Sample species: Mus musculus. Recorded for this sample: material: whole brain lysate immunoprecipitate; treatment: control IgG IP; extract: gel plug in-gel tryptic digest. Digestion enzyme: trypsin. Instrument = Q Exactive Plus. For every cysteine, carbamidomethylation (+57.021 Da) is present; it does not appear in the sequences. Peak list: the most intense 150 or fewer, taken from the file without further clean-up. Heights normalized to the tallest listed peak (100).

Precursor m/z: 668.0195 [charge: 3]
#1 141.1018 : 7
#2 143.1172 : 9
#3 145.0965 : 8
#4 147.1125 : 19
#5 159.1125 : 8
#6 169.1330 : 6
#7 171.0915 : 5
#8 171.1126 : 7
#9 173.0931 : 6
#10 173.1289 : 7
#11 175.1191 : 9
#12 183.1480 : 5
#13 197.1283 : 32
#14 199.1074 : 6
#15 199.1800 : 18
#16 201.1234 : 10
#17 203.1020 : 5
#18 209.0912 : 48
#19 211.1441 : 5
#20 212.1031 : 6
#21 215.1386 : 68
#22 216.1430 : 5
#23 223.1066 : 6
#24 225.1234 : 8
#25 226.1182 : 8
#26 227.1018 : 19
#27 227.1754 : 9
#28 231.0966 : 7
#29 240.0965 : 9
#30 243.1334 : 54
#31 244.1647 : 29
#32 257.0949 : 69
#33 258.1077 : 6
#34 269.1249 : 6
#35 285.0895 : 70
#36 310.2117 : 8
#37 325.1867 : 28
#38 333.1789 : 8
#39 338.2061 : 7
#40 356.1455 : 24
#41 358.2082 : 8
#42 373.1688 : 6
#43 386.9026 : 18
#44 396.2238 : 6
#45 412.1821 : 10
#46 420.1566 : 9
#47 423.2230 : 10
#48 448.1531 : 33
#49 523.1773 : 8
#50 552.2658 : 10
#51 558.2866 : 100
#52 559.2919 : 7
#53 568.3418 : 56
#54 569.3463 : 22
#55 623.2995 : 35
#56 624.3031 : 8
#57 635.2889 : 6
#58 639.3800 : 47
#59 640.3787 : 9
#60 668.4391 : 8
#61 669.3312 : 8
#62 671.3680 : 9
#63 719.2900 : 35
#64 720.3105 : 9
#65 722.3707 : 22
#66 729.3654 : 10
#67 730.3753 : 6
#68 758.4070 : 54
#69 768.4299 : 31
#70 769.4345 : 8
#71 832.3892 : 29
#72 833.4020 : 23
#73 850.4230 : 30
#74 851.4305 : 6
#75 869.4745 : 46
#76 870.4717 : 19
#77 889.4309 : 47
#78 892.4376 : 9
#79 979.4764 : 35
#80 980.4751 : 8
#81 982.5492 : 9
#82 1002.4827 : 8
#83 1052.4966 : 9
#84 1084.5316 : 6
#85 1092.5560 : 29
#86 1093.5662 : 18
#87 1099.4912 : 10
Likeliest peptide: VAPEEHPM[+15.9949]LLTEAPLNPK
Assignment confidence: 0.90
Could also be: none close
Mods: oxidation on M8; Calculated mass: 2001.0241 Da; Mass error: +6.3 ppm; Matched intensity: 30%; Cleavages seen: 9 of 17; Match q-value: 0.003; Protein: Actin, cytoplasmic 1 (Actb, Q3UBP6); Species: Mus musculus
Ion assignments: 558.29 b_10-H2O++ | 568.34 y_5 | 639.38 y_6 | 869.47 y_8 | 768.43 y_7 | 244.16 y_2 | 325.19 int(PLN) | 356.15 int(PEE) | 569.35 y_5 iso1 | 870.47 y_8 iso1 | 147.11 y_1 | 143.12 a_2 | 640.38 y_6 iso1 | 982.55 y_9 | 358.21 y_3 | 769.43 y_7 iso1 | 171.11 b_2 | 396.22 int(APLN) | 171.09 y_3-NH3++